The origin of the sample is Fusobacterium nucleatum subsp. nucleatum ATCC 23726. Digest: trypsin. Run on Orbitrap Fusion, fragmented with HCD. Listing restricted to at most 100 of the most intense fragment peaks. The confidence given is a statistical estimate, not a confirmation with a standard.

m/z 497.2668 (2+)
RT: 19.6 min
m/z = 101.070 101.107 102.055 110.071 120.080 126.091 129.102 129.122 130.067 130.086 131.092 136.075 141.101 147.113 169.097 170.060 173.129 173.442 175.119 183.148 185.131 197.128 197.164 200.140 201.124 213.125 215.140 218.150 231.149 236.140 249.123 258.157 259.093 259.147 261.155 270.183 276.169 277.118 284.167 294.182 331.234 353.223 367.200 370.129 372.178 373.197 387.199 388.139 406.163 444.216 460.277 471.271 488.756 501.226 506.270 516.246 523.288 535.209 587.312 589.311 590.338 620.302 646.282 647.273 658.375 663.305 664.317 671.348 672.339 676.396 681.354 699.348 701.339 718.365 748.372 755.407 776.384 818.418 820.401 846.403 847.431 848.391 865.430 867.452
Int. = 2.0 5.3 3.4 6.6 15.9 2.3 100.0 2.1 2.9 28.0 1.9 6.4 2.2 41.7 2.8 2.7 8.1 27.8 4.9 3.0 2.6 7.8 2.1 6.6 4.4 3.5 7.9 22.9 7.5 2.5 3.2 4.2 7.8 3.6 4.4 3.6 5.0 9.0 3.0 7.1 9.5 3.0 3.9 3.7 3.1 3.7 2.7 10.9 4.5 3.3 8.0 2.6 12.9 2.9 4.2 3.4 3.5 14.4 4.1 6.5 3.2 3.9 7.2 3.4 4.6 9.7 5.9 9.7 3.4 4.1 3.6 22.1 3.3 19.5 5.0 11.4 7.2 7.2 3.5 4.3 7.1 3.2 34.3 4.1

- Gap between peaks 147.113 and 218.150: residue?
  Gap: 71.037 | Match: alanine (A) | Residue mass: 71.037

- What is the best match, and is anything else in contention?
  KFEEEIAK
Confidence: 99%

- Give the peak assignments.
  147.113 y1; 218.150 y2; 331.234 y3; 460.277 y4; 589.311 y5; 718.365 y6; 865.430 y7; 276.169 b2; 663.305 b5; 776.384 b6; 847.431 b7; 129.102 y1-H2O; 130.086 y1-NH3; 200.140 y2-H2O; 201.124 y2-NH3; 701.339 y6-NH3; 848.391 y7-NH3; 258.157 b2-H2O; 259.147 b2-NH3; 387.199 b3-H2O; 516.246 b4-H2O; 646.282 b5-NH3; 101.107 a1; 488.756 p-NH3++; 372.178 internal EEI; 406.163 internal FEE; 102.055 immonium E; 120.080 immonium F

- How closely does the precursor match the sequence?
  With a calculated m/z of 497.2662, the error comes to +1.2 ppm.